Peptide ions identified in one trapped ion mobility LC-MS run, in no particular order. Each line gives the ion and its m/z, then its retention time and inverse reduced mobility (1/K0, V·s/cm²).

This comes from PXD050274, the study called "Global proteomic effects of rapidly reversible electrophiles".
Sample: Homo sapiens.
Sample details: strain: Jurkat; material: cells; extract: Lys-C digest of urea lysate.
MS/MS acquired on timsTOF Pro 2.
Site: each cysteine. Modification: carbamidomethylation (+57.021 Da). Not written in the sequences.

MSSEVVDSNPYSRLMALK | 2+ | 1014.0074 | 35.9 min | 1.212
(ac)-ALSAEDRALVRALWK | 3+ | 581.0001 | 41.8 min | 0.870
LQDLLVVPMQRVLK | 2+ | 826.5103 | 39.6 min | 1.124
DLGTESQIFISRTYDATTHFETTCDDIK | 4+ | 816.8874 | 42.5 min | 0.982
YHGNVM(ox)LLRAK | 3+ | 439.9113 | 19.6 min | 0.739
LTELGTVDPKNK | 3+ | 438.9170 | 21.4 min | 0.772
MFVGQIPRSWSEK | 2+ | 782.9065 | 31.5 min | 1.076
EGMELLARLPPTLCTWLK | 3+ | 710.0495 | 48.2 min | 0.909
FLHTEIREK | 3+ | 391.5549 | 18.1 min | 0.714
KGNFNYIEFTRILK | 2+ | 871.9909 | 36.0 min | 1.094
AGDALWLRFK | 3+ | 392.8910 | 34.7 min | 0.731
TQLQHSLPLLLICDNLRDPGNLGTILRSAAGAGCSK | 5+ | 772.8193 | 46.4 min | 1.042
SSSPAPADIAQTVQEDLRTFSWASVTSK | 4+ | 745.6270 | 50.0 min | 0.967
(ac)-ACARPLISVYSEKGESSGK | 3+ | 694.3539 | 28.6 min | 0.997
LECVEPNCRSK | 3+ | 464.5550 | 16.2 min | 0.787
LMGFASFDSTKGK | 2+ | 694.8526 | 30.7 min | 1.034
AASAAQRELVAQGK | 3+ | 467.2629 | 17.4 min | 0.781
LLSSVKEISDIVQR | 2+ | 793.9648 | 34.4 min | 1.129
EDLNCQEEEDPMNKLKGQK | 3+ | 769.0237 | 23.8 min | 0.899
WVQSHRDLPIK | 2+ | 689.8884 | 21.4 min | 0.994
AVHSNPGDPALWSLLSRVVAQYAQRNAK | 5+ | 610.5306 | 47.1 min | 0.879
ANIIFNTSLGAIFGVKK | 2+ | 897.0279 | 44.3 min | 1.198
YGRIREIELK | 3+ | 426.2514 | 22.3 min | 0.746
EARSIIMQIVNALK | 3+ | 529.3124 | 48.3 min | 0.825
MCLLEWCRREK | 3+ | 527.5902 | 28.6 min | 0.768
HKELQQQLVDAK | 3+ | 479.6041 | 18.4 min | 0.810
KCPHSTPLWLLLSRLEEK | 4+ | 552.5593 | 40.9 min | 0.844
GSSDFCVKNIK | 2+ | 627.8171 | 22.2 min | 0.965
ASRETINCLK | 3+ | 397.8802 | 17.8 min | 0.732
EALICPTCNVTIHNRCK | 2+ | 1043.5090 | 23.7 min | 1.182
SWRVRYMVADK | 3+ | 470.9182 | 24.2 min | 0.731
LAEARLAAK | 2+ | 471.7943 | 17.0 min | 0.857
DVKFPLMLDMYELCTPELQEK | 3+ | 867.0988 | 49.1 min | 1.012
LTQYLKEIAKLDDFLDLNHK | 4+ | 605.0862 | 42.8 min | 0.857
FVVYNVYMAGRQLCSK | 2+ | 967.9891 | 35.0 min | 1.232
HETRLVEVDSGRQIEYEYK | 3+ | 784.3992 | 24.6 min | 1.011
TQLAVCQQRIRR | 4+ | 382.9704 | 18.4 min | 0.711
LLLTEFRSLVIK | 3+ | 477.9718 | 41.4 min | 0.818
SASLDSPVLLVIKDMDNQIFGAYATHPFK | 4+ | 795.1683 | 54.8 min | 1.023
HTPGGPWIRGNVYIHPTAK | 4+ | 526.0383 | 25.7 min | 0.852
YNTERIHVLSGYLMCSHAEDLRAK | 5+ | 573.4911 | 30.2 min | 0.858
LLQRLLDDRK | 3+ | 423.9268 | 23.5 min | 0.733
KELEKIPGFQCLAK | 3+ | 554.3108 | 28.6 min | 0.842
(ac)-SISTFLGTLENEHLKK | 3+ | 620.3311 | 32.3 min | 0.880
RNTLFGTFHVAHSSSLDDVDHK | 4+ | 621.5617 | 27.4 min | 0.893
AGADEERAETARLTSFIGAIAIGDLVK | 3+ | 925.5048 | 49.0 min | 1.035
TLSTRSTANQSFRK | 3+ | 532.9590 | 15.3 min | 0.827
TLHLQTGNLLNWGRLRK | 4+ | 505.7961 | 32.9 min | 0.776
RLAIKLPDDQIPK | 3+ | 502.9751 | 28.8 min | 0.869
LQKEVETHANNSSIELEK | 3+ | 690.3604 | 20.2 min | 0.905
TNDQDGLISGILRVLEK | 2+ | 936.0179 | 50.0 min | 1.154
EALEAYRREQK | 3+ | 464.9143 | 16.0 min | 0.737
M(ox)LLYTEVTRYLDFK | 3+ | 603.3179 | 43.0 min | 0.897
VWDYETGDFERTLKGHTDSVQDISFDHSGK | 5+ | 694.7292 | 34.0 min | 0.946
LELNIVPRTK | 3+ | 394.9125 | 29.2 min | 0.724
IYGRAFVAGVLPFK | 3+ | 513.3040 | 38.4 min | 0.827
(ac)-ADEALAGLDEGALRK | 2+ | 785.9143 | 36.0 min | 1.081
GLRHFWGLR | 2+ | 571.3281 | 26.9 min | 0.922
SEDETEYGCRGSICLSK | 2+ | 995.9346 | 23.4 min | 1.165
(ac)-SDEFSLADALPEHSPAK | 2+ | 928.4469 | 38.0 min | 1.170